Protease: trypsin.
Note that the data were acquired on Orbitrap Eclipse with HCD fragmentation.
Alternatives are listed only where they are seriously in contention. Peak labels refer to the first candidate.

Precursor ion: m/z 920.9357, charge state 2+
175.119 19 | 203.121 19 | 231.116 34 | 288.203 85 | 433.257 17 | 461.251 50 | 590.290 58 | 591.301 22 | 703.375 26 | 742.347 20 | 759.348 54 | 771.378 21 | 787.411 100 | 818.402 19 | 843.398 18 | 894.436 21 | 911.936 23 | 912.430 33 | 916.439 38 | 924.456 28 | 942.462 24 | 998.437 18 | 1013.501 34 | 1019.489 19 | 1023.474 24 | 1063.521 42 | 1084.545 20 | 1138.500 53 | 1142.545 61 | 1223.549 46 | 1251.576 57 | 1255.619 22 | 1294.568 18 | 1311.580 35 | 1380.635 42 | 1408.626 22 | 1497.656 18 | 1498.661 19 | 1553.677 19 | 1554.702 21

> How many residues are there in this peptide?
It has 15 residues.

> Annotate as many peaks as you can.
y2 = 288.20, b5 = 590.29, y10 = 1251.58, y12^2 = 759.35, y9 = 1138.50, b4 = 461.25, y11 = 1380.64, p-NH3^2 = 912.43, b6 = 703.38, y8 = 1023.47, p-H2O^2 = 911.94, y7 = 894.44, b13 = 1553.68, y1 = 175.12, b7 = 818.40, a4 = 433.26

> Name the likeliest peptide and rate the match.
(-17.03)-QLVHELDEAEYQDIR
Certainty: high